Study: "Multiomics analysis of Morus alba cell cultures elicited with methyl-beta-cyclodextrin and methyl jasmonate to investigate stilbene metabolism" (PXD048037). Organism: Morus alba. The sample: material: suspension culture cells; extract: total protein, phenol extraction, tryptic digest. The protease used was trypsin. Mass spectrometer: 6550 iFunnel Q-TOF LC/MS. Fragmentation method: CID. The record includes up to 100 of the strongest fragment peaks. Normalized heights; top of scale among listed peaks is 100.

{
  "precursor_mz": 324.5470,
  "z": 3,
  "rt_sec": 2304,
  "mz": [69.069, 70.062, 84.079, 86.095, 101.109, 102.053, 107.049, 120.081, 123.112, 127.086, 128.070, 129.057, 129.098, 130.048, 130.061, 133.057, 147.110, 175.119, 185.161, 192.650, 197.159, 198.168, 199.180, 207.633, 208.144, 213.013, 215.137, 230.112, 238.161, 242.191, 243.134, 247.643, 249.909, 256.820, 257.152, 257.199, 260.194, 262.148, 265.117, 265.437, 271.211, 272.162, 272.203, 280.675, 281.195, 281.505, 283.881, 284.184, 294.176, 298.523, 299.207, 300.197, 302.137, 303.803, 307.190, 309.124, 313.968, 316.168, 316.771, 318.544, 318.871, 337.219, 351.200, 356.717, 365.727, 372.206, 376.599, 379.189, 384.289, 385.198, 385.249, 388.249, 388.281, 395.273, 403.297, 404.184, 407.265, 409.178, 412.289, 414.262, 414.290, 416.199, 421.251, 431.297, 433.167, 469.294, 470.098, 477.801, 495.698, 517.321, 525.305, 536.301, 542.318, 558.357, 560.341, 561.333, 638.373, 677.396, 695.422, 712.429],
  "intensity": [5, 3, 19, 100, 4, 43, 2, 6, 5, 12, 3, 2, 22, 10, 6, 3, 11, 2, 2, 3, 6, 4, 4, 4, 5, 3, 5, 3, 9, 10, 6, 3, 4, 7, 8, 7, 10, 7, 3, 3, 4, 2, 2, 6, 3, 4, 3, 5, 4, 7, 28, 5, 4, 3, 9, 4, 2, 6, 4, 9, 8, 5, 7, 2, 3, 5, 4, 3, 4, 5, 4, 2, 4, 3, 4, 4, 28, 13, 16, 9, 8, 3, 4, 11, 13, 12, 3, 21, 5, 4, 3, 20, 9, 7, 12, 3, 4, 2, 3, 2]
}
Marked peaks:
ion	m/z
y2 +IK	260.194
y3 +K(carb)	431.297
y4 +E	560.341
y4²⁺	280.675
y5²⁺ +L	337.219
b3 +KGI	299.207
b4 +L	412.289
b6 +EK(carb)	712.429
b6²⁺	356.717
y4-NH3²⁺	272.162
y6-NH3²⁺	385.249
b3-H2O	281.195
b4-NH3	395.273
b6-NH3	695.422
a1	101.109
a3	271.211
parent-H2O³⁺	318.544
parent-NH3³⁺	318.871
immonium L/I	86.095
What it could be:
#1 KGILEK(carb)IK 0.80
Precursor neutral mass: 970.619 Da